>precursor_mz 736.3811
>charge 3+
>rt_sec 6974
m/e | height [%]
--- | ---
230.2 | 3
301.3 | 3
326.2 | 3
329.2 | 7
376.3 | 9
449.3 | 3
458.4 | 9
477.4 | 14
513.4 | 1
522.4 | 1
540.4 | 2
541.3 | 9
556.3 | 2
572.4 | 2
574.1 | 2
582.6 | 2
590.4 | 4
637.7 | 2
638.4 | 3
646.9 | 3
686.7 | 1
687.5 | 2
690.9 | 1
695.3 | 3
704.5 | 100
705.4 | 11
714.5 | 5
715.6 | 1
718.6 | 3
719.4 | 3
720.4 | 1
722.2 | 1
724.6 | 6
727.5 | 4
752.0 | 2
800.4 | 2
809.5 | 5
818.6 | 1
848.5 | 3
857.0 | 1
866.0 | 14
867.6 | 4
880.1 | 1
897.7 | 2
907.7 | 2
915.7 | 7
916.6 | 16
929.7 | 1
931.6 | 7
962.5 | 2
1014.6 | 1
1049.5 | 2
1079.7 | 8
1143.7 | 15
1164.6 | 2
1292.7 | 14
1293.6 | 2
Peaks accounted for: 376.3 y1 +K[TMT6plex], 477.4 y2 +T, 590.4 y3 +L, 705.4 y4 +D, 915.7 y6 +PI, 458.4 y6²⁺, 556.3 b2 +[TMT6plex]-YY, 719.4 b3 +Y, 848.5 b4 +E, 962.5 b5 +N, 1049.5 b6 +S, 1164.6 b7 +D, 1292.7 b8 +Q, 646.9 b8²⁺, 695.3 b9²⁺ +P, 752.0 b10²⁺ +I, 809.5 b11²⁺ +D, 866.0 b12²⁺ +L, 916.6 b13²⁺ +T, 572.4 y3-H2O, 720.4 b3+i, 1293.6 b8+i
Candidates: {"[TMT6plex]-YYYENSDQPIDLTK[TMT6plex]": 0.99}
Modifications: a TMT 6/10/11-plex tag on the N-terminus and a TMT 6/10/11-plex tag on K14 | Formula: C95[13C]8H153N19[15N]2O32 | Error: +0.7 ppm | Matched intensity: 38% | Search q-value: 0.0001 | Protein: Teashirt homolog 1 (TSHZ1, Q6ZSZ6) | Residues: 801-814 | Organism: Homo sapiens | Residues the ladder does not order: Y1-Y2

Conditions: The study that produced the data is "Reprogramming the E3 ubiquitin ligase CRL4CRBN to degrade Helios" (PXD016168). The sample was prepared from Homo sapiens. The sample: run type: fraction series; strain: Jurkat; material: cells; health: T-cell acute lymphoblastic leukemia cell line; time: 4 hours; tmt channels: vehicle (DMSO) x3, ALV1 1 µM, ALV2 1 µM; fraction: 11. Digestion was done with trypsin. For these measurements the instrument was Orbitrap Fusion Lumos and fragmentation was done by CID. Low-resolution MS/MS; allow 0.5 m/z on fragment masses.